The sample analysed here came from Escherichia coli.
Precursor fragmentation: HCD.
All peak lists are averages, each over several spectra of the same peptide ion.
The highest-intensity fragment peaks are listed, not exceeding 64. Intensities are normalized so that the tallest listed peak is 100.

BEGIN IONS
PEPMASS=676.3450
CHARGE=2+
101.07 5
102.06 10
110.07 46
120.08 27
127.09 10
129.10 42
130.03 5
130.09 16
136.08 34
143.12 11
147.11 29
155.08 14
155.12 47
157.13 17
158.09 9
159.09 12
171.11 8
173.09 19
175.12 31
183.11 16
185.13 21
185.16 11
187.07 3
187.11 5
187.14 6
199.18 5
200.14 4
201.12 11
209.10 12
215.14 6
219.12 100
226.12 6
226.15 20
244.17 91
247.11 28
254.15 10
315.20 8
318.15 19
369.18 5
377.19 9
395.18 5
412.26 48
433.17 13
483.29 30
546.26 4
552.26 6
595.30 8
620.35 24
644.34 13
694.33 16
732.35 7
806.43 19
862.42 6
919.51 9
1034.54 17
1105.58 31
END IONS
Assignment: M[+15.9949]VADLWHAPAPK [99%]
Modified residues: oxidation on M1; Formula: C62H94N16O16S; Calculated mass: 1350.6754 Da; Matched intensity: 67%; Backbone bonds with an ion: 10 of 11; Order taken from the database: M1-V2
Labelled peaks:
| m/z | ion |
|---|---|
| 219.12 | a2 |
| 244.17 | y2 |
| 412.26 | y4 |
| 110.07 | Imm-H |
| 129.10 | y1-H2O |
| 1105.58 | y10 |
| 483.29 | y5 |
| 147.11 | y1 |
| 247.11 | b2 |
| 620.35 | y6 |
| 226.15 | y2-H2O |
| 318.15 | b3 |
| 806.43 | y7 |
| 1034.54 | y9 |
| 183.11 | b2-CH4SO |
| 130.09 | y1-NH3 |
| 433.17 | b4 |
| 644.34 | p-CH4SO 2+ |
| 159.09 | Imm-W |
| 209.10 | internal-HA |
| 143.12 | internal-VA-CO |
| 254.15 | b3-CH4SO |
| 919.51 | y8 |
| 377.19 | internal-HAPA |
| 315.20 | y3 |
| 171.11 | internal-VA |
| 552.26 | internal-DLWH |
| 369.18 | b4-CH4SO |
| 395.18 | internal-WHA |
| 546.26 | b5 |
| 187.07 | internal-AD |